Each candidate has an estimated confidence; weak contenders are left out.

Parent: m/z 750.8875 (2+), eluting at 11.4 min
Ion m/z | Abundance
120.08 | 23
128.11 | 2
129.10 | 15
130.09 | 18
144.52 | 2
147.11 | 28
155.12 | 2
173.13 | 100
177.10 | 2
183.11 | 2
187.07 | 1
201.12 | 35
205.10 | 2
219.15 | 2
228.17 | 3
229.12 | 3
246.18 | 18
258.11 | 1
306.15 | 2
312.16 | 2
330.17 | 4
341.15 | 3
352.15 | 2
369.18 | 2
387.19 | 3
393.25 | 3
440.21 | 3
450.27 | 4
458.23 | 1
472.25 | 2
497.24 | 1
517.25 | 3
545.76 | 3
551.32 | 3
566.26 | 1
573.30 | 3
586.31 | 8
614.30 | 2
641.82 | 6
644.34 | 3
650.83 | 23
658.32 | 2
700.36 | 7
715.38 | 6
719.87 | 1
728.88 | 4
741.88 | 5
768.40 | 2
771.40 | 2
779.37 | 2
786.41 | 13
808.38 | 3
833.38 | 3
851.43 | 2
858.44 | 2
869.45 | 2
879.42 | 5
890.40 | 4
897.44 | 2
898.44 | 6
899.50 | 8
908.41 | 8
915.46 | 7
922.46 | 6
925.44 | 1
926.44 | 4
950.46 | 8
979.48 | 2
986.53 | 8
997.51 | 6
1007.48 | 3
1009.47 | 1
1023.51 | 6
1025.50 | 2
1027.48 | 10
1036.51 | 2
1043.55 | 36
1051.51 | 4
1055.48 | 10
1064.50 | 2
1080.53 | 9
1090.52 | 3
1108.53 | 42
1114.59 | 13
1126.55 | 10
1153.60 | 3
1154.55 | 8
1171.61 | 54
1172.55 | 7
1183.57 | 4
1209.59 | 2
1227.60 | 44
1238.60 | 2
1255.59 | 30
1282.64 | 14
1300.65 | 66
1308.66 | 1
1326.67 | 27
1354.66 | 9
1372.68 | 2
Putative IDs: unassigned
Observed mass: 1499.760 Da

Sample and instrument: Digestion protease: trypsin. Ion dissociation was performed by HCD.